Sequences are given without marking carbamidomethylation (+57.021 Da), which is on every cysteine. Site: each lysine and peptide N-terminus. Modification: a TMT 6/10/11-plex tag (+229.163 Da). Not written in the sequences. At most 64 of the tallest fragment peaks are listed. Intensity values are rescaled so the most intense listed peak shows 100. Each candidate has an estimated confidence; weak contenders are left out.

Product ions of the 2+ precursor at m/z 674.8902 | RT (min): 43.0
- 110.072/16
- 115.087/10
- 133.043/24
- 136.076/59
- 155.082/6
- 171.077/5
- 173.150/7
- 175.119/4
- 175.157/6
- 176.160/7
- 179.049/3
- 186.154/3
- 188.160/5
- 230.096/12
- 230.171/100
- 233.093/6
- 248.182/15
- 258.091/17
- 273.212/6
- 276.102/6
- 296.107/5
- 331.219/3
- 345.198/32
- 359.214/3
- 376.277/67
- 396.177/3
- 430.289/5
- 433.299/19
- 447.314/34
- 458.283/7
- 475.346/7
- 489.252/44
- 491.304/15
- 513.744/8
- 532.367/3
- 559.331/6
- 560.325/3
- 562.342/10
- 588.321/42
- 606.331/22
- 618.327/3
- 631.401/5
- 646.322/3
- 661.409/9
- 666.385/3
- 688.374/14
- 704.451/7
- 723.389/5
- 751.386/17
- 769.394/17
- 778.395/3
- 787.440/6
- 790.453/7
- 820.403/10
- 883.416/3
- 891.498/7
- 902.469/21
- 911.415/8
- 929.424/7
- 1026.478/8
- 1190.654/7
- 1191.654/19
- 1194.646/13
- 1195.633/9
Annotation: 376.277 -> y1 +K, 447.314 -> y2 +A, 562.342 -> y3 +D, 661.409 -> y4 +V, 790.453 -> y5 +E, 891.498 -> y6 +T, 345.198 -> b1 +D, 458.283 -> b2 +L, 559.331 -> b3 +T, 688.374 -> b4 +E, 787.440 -> b5 +V, 902.469 -> b6 +D, 430.289 -> a2, 230.171 -> tag ion
Ranked matches:
1) DLTEVDAK - 99%
Formula: C53[13C]8H103N11[15N]2O20; Calculated monoisotopic mass: 1347.7651 Da; Precursor error: +0.5 ppm; Explained intensity: 38%; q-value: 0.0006; Protein: Exocyst complex component 1 (EXOC1, I3J486); Residues: 52-59; Precursor neutral mass: 1347.766 Da

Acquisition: The sample analysed here came from Oreochromis niloticus niloticus. Recorded for this sample: fraction: 5. Enzyme used for proteolysis: trypsin. MS/MS on Q Exactive, fragmentation by HCD.